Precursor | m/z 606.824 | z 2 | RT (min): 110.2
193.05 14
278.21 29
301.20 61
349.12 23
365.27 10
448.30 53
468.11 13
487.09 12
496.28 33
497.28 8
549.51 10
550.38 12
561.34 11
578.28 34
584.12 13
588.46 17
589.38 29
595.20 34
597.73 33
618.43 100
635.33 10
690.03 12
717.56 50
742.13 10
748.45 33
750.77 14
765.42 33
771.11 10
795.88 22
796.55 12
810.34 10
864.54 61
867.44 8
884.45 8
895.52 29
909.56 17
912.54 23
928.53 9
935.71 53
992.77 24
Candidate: [Carbamidomethyl]-YGAFVGLFPGK
Confidence in the match: low
Peaks accounted for:
193.05 14 a1
278.21 29 b2
301.20 61 y3
349.12 23 b3
365.27 10 ?
448.30 53 y4
468.11 13 ?
487.09 12 ?
496.28 33 b4
497.28 8 b4 isotope
549.51 10 ?
550.38 12 ?
561.34 11 y5
578.28 34 ?
584.12 13 ?
588.46 17 ?
589.38 29 ?
595.20 34 b5
597.73 33 parent-H2O 2+
618.43 100 y6
635.33 10 ?
690.03 12 ?
717.56 50 y7
742.13 10 ?
748.45 33 ?
750.77 14 ?
765.42 33 b7
771.11 10 ?
795.88 22 ?
796.55 12 ?
810.34 10 ?
864.54 61 y8
867.44 8 ?
884.45 8 ?
895.52 29 ?
909.56 17 ?
912.54 23 b8
928.53 9 ?
935.71 53 y9
992.77 24 ?

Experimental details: The sample was taken from Staphylococcus aureus subsp. aureus str. Newman. The sample: strain: Newman; material: cells; medium: chemically defined medium without methionine; treatment: methionine addition after methionine deprivation; dose: 10 mM methionine; time: 240 min after methionine addition; method: Orbitrap Elite, label-free. Digestion of the proteins employed trypsin. Fragmentation used: CID. Fragment m/z values are accurate only to about 0.5.